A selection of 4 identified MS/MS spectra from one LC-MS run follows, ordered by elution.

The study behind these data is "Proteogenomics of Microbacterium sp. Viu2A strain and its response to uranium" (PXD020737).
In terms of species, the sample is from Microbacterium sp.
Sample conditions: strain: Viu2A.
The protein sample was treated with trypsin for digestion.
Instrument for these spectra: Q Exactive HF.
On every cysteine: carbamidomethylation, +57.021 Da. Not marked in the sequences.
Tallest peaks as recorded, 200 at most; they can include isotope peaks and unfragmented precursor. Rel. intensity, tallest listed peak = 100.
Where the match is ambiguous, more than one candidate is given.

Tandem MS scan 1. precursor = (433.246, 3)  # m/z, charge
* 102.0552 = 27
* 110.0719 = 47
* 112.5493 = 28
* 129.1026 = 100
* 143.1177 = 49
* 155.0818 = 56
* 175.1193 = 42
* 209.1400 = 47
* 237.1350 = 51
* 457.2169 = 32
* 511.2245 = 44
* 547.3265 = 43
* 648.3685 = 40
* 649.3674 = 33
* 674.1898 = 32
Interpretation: HVAVDKTGTLTR
Match confidence: fairly high
Also possible: n/a
Theoretical neutral mass: 1296.7150 Da
Bonds covered: 4 of 11
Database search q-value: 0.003
Order taken from the database: H1-V2, A3-K6, G8-T11
Fragment matches:
imm(H) 110.0719
y(1) 175.1193
a(2) 209.1400
b(2) 237.1350
y(5) 547.3265
y(6) 648.3685
p 2+ 649.3674

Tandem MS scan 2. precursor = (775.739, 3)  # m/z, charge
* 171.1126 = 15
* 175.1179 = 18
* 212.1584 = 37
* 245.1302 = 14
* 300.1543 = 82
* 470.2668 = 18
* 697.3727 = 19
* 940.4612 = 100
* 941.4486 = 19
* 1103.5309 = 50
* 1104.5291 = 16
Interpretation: LADLGILAGPGPFYGADSAQHVR
Match confidence: fairly high
Also possible: n/a
Theoretical neutral mass: 2324.1913 Da
Bonds covered: 6 of 22
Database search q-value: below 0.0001
Order taken from the database: L1-D3, L4-G5, I6-F13, G15-D17, S18-V22
Fragment matches:
LG internal 171.1126
y(1) 175.1179
PF internal 245.1302
b(3) 300.1543
b(5) 470.2668
y(6) 697.3727
y(9) 940.4612
y(10) 1103.5309
y(10) isotope 1104.5291

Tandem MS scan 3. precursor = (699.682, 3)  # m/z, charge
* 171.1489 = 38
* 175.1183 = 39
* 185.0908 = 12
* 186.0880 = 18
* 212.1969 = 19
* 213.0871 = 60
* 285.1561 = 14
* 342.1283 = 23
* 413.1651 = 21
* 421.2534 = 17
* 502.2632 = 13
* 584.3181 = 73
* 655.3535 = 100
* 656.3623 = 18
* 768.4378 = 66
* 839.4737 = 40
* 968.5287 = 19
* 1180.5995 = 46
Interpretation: VVGQYPDGTPDEALAYFVR
Match confidence: fairly high
Also possible: n/a
Theoretical neutral mass: 2096.0215 Da
Bonds covered: 7 of 18
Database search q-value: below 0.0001
Order taken from the database: V1-T9, P10-E12, F17-V18
Fragment matches:
a(2) 171.1489
y(1) 175.1183
PD-CO internal 185.0908
GQ internal 186.0880
PD internal 213.0871
VGQ internal 285.1561
PDE internal 342.1283
PDEA internal 413.1651
y(3) 421.2534
y(4) 584.3181
y(5) 655.3535
y(5) isotope 656.3623
y(6) 768.4378
y(7) 839.4737
y(10) 1180.5995

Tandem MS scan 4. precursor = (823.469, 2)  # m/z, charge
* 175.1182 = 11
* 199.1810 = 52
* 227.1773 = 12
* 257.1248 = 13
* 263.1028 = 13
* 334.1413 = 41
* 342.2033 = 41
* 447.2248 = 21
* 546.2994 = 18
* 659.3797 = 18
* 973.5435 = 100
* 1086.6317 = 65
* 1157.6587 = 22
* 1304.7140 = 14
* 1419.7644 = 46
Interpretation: LIDFAISNLINSGLR
Match confidence: high
Also possible: n/a
Theoretical neutral mass: 1644.9199 Da
Bonds covered: 8 of 14
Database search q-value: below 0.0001
Order taken from the database: S7-L9, N11-L14
Fragment matches:
y(1) 175.1182
a(2) 199.1810
b(2) 227.1773
DF internal 263.1028
DFA internal 334.1413
b(3) 342.2033
IDFA internal 447.2248
y(5) 546.2994
y(6) 659.3797
y(9) 973.5435
y(10) 1086.6317
y(11) 1157.6587
y(12) 1304.7140
y(13) 1419.7644